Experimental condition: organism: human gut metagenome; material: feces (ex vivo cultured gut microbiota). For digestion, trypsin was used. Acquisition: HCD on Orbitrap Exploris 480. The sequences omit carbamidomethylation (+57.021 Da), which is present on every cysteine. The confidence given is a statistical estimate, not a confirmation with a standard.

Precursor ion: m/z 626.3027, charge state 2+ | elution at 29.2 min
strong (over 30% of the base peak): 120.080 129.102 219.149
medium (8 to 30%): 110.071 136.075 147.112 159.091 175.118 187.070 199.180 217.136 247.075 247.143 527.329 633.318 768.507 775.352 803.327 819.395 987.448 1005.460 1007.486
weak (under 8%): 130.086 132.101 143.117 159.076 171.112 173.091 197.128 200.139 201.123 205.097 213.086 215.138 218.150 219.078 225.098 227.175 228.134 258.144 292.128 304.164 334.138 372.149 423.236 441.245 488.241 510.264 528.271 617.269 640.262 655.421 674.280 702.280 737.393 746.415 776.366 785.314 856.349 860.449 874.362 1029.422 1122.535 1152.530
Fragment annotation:
110.071 → immonium H
120.080 → immonium F
132.101 → y1
136.075 → immonium Y
159.076 → int. GE-CO
173.091 → int. TA
187.070 → int. GE
205.097 → int. FG
219.149 → a2
225.098 → int. SH
247.143 → b2
292.128 → int. YQ
304.164 → b3
334.138 → int. FGE
423.236 → y4-H2O
441.245 → y4
510.264 → y5-H2O
528.271 → y5
819.395 → y7
987.448 → y9-H2O
1005.460 → y9
1152.530 → y10
Top hit: VFGEYQSHTAL (almost certain)
PTMs: none
Formula: C57H82N14O18
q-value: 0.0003
Neutral mass: 1250.591 Da
Order not fixed by the main ion series: Y5-Q6, H8-A10